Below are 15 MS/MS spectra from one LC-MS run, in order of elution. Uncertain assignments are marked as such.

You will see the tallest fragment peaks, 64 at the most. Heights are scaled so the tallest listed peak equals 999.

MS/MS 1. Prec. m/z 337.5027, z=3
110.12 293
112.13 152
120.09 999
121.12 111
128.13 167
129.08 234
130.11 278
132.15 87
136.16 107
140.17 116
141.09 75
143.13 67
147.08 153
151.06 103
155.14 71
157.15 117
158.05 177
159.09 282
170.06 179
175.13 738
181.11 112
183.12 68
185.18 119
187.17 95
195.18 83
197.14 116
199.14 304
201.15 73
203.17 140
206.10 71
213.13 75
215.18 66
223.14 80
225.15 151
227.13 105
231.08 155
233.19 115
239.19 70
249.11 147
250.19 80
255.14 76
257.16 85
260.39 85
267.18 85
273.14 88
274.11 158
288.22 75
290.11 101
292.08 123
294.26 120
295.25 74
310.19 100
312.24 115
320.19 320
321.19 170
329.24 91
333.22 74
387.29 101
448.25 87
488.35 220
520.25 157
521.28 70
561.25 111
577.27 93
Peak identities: none
Proposed peptides: unidentified

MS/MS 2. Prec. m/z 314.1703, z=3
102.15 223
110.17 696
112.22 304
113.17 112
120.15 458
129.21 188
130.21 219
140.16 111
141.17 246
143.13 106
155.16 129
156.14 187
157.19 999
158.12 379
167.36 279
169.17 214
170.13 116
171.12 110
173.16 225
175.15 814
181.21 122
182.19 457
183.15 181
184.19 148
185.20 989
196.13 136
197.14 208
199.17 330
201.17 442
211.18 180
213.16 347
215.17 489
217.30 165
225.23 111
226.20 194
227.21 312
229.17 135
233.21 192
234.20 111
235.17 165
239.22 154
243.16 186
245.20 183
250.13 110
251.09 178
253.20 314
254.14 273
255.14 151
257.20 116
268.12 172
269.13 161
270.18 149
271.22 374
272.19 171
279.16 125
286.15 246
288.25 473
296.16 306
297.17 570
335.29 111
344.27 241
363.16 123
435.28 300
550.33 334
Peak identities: none
Proposed peptides: not identified

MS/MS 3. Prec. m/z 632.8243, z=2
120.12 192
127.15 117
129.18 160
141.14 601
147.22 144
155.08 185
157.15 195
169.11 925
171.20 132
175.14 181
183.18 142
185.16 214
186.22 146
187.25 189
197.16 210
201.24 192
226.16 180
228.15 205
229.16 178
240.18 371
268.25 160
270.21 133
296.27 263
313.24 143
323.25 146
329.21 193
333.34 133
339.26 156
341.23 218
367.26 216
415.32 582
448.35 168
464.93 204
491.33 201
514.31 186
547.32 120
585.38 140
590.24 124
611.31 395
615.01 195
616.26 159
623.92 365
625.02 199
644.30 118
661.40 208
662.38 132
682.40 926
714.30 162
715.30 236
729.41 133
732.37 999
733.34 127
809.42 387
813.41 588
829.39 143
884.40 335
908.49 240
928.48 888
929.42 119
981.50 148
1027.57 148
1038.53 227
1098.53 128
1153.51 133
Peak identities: none
Proposed peptides: not identified

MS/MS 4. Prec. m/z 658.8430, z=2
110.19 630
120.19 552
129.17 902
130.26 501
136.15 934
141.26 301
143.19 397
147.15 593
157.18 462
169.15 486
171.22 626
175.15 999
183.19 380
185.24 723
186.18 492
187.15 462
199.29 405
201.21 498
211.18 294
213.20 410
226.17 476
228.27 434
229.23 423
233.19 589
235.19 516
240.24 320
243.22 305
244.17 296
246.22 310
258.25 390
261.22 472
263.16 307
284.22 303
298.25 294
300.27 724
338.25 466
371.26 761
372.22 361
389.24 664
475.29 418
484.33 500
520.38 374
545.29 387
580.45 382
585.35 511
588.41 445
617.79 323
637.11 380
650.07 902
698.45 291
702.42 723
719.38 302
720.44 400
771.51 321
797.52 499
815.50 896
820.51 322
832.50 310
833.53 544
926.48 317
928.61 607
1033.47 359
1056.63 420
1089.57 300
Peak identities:
imm H	110.19
imm Y	136.15
y1-H2O	157.18
y1	175.15
a2	233.19
b2	261.22
y2	338.25
b3	389.24
y3	475.29
y4	588.41
precursor-H2O++	650.07
y5	702.42
y6	815.50
y7	928.61
y8	1056.63
Proposed peptides:
1) MEQLLNIHYR: 99%
Error: +0.6 ppm
Matched intensity: 31%

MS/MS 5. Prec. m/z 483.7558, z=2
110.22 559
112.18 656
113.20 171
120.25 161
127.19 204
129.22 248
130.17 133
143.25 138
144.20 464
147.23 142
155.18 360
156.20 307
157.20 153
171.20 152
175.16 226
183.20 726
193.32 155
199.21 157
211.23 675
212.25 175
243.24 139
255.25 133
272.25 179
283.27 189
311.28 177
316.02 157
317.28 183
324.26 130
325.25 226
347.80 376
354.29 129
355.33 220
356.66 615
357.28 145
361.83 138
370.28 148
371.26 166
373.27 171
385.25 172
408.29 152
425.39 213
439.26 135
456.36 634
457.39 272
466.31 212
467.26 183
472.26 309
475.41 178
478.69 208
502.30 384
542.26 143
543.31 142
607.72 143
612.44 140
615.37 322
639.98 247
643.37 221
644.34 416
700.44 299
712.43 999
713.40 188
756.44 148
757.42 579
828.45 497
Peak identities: none
Proposed peptides: no confident match

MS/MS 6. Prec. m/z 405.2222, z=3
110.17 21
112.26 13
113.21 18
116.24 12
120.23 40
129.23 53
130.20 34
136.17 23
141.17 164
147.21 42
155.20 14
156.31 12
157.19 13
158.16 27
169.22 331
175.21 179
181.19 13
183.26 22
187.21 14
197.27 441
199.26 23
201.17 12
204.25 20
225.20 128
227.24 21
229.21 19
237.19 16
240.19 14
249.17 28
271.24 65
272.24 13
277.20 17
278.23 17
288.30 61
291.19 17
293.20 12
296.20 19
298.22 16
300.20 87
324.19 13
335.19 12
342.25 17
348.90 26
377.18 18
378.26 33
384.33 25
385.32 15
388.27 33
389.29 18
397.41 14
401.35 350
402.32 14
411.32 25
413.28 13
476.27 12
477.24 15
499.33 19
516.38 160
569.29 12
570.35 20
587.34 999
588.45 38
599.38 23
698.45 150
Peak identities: none
Proposed peptides: no peptide assigned

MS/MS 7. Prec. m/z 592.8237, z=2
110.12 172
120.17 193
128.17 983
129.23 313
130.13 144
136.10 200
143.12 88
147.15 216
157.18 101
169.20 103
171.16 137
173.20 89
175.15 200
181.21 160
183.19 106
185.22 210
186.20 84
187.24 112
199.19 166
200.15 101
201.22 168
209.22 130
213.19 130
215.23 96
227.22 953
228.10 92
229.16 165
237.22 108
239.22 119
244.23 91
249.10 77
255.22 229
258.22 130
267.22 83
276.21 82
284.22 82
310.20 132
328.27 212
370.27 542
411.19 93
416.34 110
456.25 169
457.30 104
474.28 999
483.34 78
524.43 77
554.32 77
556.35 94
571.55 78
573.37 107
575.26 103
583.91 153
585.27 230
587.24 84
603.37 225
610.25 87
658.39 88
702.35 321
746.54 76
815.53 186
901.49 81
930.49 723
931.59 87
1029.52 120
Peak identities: none
Proposed peptides: unassigned

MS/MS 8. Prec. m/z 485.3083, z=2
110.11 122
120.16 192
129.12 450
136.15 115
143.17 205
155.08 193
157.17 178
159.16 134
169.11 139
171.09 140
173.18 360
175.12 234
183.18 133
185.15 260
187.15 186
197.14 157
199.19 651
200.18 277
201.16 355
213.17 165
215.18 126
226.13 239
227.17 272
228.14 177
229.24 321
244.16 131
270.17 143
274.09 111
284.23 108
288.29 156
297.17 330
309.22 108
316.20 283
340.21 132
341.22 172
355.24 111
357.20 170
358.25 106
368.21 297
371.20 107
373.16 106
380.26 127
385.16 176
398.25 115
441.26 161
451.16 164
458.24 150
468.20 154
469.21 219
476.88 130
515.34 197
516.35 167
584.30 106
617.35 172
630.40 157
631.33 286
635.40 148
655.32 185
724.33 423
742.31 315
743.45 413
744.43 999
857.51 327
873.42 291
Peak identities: none
Proposed peptides: unassigned

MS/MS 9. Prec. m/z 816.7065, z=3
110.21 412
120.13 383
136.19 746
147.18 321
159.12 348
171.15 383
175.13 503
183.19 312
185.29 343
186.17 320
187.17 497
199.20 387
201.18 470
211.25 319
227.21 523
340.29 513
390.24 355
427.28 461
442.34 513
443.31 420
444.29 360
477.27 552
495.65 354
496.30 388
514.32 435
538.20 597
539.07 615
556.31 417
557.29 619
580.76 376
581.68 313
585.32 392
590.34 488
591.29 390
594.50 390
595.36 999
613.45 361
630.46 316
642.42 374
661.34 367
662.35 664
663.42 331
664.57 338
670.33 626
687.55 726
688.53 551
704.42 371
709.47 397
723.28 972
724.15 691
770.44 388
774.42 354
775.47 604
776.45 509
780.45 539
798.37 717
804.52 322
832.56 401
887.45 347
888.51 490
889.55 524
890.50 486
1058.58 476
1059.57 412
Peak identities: none
Proposed peptides: unknown

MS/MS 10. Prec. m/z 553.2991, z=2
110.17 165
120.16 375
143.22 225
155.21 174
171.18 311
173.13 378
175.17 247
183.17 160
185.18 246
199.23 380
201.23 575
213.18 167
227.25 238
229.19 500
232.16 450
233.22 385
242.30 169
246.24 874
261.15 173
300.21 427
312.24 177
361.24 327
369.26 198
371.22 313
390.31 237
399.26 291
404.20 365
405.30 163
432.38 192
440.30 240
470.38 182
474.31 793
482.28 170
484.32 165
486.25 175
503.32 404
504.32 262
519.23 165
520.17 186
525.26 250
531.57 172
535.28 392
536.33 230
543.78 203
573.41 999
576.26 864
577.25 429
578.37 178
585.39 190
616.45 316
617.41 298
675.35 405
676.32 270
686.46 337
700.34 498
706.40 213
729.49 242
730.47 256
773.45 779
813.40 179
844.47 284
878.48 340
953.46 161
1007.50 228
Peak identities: none
Proposed peptides: no confident match

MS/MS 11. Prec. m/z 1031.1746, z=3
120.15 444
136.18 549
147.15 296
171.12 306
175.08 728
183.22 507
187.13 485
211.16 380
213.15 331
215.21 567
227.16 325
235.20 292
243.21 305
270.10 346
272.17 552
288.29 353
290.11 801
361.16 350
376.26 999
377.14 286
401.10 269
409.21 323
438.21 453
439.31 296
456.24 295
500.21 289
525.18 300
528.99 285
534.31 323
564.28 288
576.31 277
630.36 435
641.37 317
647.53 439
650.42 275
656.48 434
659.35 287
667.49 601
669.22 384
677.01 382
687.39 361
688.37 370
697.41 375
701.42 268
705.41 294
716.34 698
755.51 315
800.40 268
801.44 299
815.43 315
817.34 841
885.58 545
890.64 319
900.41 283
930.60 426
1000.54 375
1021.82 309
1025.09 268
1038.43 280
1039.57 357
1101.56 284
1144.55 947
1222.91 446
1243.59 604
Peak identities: none
Proposed peptides: unidentified

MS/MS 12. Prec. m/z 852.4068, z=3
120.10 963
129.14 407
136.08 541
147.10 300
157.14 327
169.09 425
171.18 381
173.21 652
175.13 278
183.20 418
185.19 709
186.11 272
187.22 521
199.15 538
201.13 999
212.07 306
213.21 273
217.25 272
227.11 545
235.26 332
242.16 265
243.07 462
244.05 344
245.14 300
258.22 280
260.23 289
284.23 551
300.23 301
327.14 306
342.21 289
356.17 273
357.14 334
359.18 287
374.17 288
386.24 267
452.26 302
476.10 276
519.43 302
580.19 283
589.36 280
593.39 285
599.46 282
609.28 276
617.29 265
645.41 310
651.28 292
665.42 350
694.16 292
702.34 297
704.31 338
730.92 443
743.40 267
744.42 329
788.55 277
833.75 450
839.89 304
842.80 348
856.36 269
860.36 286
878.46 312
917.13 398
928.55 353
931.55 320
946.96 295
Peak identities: none
Proposed peptides: unidentified

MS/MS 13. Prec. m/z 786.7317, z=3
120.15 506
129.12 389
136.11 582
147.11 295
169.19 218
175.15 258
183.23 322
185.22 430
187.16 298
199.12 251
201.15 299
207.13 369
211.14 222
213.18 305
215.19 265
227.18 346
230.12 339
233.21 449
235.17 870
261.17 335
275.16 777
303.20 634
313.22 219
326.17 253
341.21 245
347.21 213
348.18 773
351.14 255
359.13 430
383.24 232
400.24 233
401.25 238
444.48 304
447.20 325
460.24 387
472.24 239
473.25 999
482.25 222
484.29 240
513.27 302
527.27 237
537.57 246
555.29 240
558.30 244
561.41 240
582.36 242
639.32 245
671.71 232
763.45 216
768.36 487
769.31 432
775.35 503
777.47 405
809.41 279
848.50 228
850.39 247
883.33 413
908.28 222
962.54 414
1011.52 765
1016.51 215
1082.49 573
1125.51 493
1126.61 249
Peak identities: none
Proposed peptides: none found

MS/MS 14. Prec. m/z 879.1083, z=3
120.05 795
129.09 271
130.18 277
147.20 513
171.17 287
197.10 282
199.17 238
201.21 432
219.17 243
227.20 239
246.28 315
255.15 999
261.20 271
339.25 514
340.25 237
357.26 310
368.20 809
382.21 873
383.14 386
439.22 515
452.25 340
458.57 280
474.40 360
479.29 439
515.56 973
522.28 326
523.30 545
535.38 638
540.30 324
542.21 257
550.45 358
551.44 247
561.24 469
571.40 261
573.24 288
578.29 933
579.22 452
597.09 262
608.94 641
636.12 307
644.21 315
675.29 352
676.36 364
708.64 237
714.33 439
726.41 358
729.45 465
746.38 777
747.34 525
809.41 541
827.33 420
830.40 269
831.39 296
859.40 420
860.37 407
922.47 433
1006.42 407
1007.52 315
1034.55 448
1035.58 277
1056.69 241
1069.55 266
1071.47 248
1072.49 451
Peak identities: none
Proposed peptides: unidentified

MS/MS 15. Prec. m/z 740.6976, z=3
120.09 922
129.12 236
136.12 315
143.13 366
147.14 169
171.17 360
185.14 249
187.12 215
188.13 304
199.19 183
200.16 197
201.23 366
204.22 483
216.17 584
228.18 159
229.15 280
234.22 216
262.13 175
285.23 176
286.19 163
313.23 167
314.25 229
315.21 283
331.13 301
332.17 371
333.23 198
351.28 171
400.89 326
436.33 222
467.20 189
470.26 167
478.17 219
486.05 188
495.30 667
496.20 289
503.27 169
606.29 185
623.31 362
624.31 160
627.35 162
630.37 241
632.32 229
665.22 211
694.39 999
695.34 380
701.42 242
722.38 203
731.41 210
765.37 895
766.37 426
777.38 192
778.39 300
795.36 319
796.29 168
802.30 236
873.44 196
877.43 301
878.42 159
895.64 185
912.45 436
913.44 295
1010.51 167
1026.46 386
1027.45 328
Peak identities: none
Proposed peptides: unidentified

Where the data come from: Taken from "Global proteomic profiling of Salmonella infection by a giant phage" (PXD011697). Organism of origin: Salmonella phage SPN3US. The study asks whether mass spectrometry can characterise the proteome of the giant Salmonella phage SPN3US during liquid infection of Salmonella Typhimurium. Cultures were infected with phage or mock-infected with buffer and sampled at several time points after infection. Whole-cell proteins were separated by SDS-PAGE and each lane was cut into slices for LC-MS/MS. Experimental condition: material: cells; medium: M9CA medium with glucose. The peptides result from digestion with trypsin. The instrument in this experiment was Orbitrap Fusion Lumos. The fragment scans are low resolution (about ±0.5 m/z).